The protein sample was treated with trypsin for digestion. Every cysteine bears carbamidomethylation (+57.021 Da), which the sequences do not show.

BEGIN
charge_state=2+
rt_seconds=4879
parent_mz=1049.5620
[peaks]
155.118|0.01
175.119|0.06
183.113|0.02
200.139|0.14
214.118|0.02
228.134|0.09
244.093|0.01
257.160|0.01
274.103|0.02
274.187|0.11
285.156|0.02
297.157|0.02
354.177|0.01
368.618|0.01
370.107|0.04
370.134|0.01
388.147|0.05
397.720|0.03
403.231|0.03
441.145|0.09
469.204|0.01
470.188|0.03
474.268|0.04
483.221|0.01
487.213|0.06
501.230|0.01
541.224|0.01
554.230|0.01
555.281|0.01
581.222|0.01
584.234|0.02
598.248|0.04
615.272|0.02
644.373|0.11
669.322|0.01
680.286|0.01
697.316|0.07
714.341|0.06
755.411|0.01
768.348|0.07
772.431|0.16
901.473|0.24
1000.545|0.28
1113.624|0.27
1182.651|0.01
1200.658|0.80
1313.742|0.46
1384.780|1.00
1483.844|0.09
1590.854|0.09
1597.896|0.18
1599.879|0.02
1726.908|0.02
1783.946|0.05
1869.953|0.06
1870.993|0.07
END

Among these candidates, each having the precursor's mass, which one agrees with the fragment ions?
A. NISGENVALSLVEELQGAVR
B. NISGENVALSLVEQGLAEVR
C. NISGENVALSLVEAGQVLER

B, which is NISGENVALSLVEQGLAEVR.

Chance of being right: 99%
Interpreted peaks: y1 175.119 | a2 200.139 | NV internal 214.118 | b2 228.134 | EN internal 244.093 | y2-17 257.160 | SGE internal 274.103 | y2 274.187 | NVA internal 285.156 | b3-18 297.157 | b4-18 354.177 | SGEN internal 388.147 | y3 403.231 | y4 474.268 | b5-18 483.221 | b5 501.230 | b6-17 598.248 | b6 615.272 | y6 644.373 | b7-17 697.316 | b7 714.341 | y7-17 755.411 | b8-17 768.348 | y7 772.431 | y8 901.473 | y9 1000.545 | y10 1113.624 | y11-18 1182.651 | y11 1200.658 | y12 1313.742 | y13 1384.780 | y14 1483.844 | y15 1597.896 | y17 1783.946 | y18 1870.993